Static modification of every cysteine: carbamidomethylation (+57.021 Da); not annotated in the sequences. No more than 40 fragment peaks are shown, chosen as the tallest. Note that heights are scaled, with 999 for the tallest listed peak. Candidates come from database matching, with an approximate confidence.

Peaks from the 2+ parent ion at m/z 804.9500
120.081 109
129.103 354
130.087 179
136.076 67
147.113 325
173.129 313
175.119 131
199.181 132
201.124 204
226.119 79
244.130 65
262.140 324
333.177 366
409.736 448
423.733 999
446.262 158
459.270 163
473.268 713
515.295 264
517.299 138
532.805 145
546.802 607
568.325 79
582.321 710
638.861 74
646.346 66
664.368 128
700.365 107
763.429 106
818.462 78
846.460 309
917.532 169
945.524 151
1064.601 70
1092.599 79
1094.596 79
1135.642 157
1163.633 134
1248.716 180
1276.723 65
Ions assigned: y1+ at 147.113, y2+ at 262.140, y3+ at 333.177, y4+ at 446.262, y5+ at 517.299, y6+ at 664.368, y7+ at 763.429, y10+ at 1094.596, b2+ at 201.124, b5+ at 515.295, b8+ at 846.460, b8++ at 423.733, b9+ at 945.524, b9++ at 473.268, b10+ at 1092.599, b10++ at 546.802, b11+ at 1163.633, b11++ at 582.321, b12+ at 1276.723, b12++ at 638.861, y1-H2O+ at 129.103, y1-NH3+ at 130.087, y2-H2O+ at 244.130, a2+ at 173.129, a8+ at 818.462, a9+ at 917.532, a10+ at 1064.601, a11+ at 1135.642, a12+ at 1248.716, immonium F at 120.081
ID: SLGTRPPHVFAIADK (confident, 99%)
Intensity explained: 84% | From protein: Unconventional myosin-VI (MYO6, Q9UM54) | Organism: Homo sapiens | Order not fixed by the main ion series: S1-L2, G3-R5, P6-H8

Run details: Material from Homo sapiens was analysed. The sample: material: in vitro kinase reaction (recombinant GST-HIF1a); treatment: kinase: PLK1 T210D (active). For digestion, trypsin was used. Instrument: Q Exactive; fragmentation: HCD.